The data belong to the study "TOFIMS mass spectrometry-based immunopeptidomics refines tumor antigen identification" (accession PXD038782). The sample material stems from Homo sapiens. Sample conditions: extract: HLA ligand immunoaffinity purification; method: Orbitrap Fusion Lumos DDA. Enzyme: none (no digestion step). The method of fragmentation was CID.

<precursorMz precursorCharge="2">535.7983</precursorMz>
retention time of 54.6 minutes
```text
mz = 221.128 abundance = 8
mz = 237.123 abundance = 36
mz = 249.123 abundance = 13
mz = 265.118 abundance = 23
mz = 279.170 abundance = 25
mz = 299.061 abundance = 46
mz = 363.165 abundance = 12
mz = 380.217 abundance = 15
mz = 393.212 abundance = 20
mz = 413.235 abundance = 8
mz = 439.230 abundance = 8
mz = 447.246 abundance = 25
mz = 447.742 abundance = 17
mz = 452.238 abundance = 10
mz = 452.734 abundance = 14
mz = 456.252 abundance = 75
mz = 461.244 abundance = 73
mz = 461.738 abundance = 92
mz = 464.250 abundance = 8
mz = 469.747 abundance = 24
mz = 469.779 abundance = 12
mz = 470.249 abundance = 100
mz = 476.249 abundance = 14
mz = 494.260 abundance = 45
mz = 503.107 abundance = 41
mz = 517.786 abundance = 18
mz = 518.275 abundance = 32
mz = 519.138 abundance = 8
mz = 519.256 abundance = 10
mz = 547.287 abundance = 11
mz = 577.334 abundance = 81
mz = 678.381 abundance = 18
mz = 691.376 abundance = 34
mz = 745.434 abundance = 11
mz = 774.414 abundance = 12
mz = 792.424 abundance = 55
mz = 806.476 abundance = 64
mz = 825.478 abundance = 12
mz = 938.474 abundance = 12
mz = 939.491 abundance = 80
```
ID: TYKALNTFI (prob. 0.99)
Calculated monoisotopic mass: 1069.5808 Da; Explained intensity: 68%; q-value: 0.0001; Measured neutral mass: 1069.582 Da; Stretches of unproven order: T1-Y2
Assignments: internal TF-CO = 221.128 | a2 = 237.123 | internal TF = 249.123 | b2 = 265.118 | y2 = 279.170 | internal NTF = 363.165 | y3 = 380.217 | b3 = 393.212 | b8-H2O++ = 461.244 | b8-NH3++ = 461.738 | b4 = 464.250 | b8++ = 470.249 | y4-H2O = 476.249 | y4 = 494.260 | b5 = 577.334 | y6 = 678.381 | b6 = 691.376 | b7-H2O = 774.414 | b7 = 792.424 | y7 = 806.476 | b8 = 939.491